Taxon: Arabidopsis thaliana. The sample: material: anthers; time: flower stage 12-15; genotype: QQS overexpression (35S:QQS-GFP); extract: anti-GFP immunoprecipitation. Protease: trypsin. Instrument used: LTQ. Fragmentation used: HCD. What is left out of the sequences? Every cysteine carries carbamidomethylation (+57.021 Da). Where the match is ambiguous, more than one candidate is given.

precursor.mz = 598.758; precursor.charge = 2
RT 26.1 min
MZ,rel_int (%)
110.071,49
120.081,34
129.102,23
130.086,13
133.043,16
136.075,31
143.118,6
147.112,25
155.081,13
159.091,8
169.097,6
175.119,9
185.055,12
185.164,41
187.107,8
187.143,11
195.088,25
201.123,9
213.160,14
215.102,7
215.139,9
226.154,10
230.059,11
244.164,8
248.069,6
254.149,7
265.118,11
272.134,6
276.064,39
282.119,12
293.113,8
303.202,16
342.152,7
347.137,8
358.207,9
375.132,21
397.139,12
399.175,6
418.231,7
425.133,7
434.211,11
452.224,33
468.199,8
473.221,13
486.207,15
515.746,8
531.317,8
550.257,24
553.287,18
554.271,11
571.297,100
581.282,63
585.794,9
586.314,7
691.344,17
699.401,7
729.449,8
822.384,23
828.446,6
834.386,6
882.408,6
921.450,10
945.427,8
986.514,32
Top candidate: CDVMCIDGVK (confidence 99%)
Modifications: only the fixed ones | Molecular formula: C47H81N13O17S3 | Calculated monoisotopic mass: 1195.5036 Da | Intensity explained: 26% | Cleavages seen: 7 of 9 | Measured neutral mass: 1195.501 Da
Fragment ions:
mz,ion
147.11,y1
303.20,y3
418.23,y4
531.32,y5
691.34,y6
822.38,y7
921.45,y8
276.06,b2
375.13,b3
129.10,y1-H2O
130.09,y1-NH3
452.22,y8-H2O 2+
133.04,a1
248.07,a2
347.14,a3